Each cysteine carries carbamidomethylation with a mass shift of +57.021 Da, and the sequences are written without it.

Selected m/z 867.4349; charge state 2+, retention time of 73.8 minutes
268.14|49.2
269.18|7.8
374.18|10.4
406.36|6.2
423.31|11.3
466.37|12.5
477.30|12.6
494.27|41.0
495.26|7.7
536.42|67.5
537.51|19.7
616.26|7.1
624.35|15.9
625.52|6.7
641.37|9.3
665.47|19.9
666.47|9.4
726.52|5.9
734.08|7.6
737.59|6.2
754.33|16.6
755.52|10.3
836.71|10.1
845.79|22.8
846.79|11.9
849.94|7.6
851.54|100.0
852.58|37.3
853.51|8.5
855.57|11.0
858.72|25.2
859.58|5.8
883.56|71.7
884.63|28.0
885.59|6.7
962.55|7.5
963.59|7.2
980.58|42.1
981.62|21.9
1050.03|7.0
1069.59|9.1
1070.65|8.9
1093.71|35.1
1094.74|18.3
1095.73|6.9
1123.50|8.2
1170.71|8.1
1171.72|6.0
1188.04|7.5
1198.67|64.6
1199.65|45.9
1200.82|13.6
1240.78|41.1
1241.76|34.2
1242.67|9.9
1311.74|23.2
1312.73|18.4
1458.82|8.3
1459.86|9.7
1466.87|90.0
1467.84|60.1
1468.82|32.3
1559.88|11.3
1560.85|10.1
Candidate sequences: {"[-17.0265]-QRPEFLEWELFTR": "99%"}
Molecular formula: C82H116N20O22 | Calculated monoisotopic mass: 1732.8573 Da | Share of listed intensity explained: 82% | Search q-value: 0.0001
Annotated peaks: 423.31 y3; 536.42 y4; 665.47 y5; 851.54 y6; 980.58 y7; 1093.71 y8; 1240.78 y9; 1466.87 y11; 734.08 y11^2; 268.14 b2; 494.27 b4; 641.37 b5; 883.56 b7; 1069.59 b8; 1198.67 b9; 1311.74 b10; 1458.82 b11; 1559.88 b12; 406.36 y3-NH3; 962.55 y7-H2O; 477.30 b4-NH3; 624.35 b5-NH3; 737.59 b6-NH3; 466.37 a4; 726.52 a6; 855.57 a7; 858.72 parent-H2O^2; 495.26 b4 13C; 537.51 y4 13C; 625.52 b5-NH3 13C; 666.47 y5 13C; 852.58 y6 13C; 884.63 b7 13C; 981.62 y7 13C; 1094.74 y8 13C; 1199.65 b9 13C; 1241.76 y9 13C; 1312.73 b10 13C; 1467.84 y11 13C; 1560.85 b12 13C

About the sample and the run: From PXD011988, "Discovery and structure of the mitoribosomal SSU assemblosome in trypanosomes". organism=Trypanosoma brucei brucei TREU927. Reduction (TCEP), alkylation (iodoacetamide), Lys-C and trypsin digestion, Sep-Pak tC18 cleanup; LC-MS/MS on LTQ Orbitrap Elite, 120,000 resolution MS1, ion trap fragmentation. The sample: strain: TREU927; material: affinity-purified mitoribosomal small subunit assembly intermediate. The proteins were cleaved with trypsin. Measured on LTQ Orbitrap Elite. Fragment tolerance: 0.5 m/z.